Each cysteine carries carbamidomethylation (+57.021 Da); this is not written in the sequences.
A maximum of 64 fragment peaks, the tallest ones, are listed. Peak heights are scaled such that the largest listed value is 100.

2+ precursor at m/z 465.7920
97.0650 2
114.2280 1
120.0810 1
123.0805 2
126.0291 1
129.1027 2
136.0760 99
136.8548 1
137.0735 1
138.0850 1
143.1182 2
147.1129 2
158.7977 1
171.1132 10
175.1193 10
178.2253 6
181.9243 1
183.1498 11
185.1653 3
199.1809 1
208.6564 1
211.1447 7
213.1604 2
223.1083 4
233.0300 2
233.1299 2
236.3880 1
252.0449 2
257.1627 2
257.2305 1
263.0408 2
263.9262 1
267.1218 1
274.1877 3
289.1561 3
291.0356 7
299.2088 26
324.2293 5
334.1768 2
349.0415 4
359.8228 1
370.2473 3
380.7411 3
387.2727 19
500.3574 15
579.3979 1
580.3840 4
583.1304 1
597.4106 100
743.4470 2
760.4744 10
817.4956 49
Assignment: IGYPILVR
Match confidence: 0.99
Other possibilities: none
Mods: none
Monoisotopic mass: 929.5698 Da
Error: -0.4 ppm
Intensity explained: 87%
Cleavages seen: 7 of 7
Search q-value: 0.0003
From protein: carbamoyl-phosphate synthase (ammonia) (PBANKA_1406700, A0A509ARA6)
Residues whose order the peaks leave open: none
Labelled peaks:
mz,ion
136.0760,immonium Y
143.1182,a2
171.1132,b2
175.1193,y1
183.1498,internal PI-CO
185.1653,internal LV-CO
211.1447,internal PI
213.1604,internal LV
257.1627,y2-NH3
274.1877,y2
299.2088,y5++
324.2293,internal PIL
334.1768,b3
370.2473,y3-NH3
380.7411,y6++
387.2727,y3
500.3574,y4
580.3840,y5-NH3
597.4106,y5
743.4470,y6-NH3
760.4744,y6
817.4956,y7

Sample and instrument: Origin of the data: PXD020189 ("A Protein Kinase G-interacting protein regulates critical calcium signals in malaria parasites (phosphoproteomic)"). Species sampled: Plasmodium berghei ANKA. Experimental condition: strain: ANKA. Proteins were proteolysed with trypsin. Note that the instrument was Orbitrap Fusion Lumos.